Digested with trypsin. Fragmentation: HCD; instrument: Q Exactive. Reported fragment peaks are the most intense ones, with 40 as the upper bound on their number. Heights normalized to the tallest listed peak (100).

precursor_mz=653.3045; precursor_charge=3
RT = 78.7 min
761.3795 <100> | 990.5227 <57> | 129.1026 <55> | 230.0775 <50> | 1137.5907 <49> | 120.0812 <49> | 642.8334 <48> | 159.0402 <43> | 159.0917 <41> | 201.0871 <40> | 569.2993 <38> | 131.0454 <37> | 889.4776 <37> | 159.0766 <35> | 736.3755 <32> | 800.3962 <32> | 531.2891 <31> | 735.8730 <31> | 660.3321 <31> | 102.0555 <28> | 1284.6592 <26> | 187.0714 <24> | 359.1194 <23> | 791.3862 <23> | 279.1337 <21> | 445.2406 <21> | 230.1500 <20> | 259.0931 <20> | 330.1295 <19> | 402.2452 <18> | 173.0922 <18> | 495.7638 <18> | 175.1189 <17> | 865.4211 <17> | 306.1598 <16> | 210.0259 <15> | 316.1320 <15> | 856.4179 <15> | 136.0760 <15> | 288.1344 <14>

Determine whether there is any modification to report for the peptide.
Yes, it has carbamylation on the N-terminus.

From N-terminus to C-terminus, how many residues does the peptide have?
It has 15 residues.

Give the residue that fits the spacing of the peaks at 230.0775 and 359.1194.
Between the peaks lies a gap of 129.0419, matching glutamate (E), for which the residue mass is 129.0426.

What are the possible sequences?
1. (carb)-DAEEWFFTKTEELNR, 0.90

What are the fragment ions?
[(102.0555, "immonium E"), (120.0812, "immonium F"), (131.0454, "a1"), (159.0402, "b1"), (159.0917, "immonium W"), (173.0922, "int. AE-CO"), (175.1189, "y1"), (201.0871, "int. AE"), (230.0775, "b2"), (230.1500, "int. TK"), (259.0931, "int. EE"), (288.1344, "int. EW-CO"), (316.1320, "int. EW"), (330.1295, "int. AEE"), (359.1194, "b3"), (402.2452, "y3"), (445.2406, "y7 2+"), (495.7638, "y8 2+"), (531.2891, "y4"), (569.2993, "y9 2+"), (642.8334, "y10 2+"), (660.3321, "y5"), (735.8730, "y11 2+"), (736.3755, "y11 2+ 13C"), (761.3795, "y6"), (791.3862, "y12-H2O 2+"), (800.3962, "y12 2+"), (889.4776, "y7"), (990.5227, "y8"), (1137.5907, "y9"), (1284.6592, "y10")]

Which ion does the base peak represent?
The peak at m/z 761.3795 comes from y6, that is, the last 6 residues (TEELNR), charge 1+.

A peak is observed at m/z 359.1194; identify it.
m/z 359.1194 corresponds to b3, i.e. the first 3 residues (DAE), charge 1+.

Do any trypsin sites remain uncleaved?
1 found, after K9.

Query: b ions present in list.
b1, b2 and b3.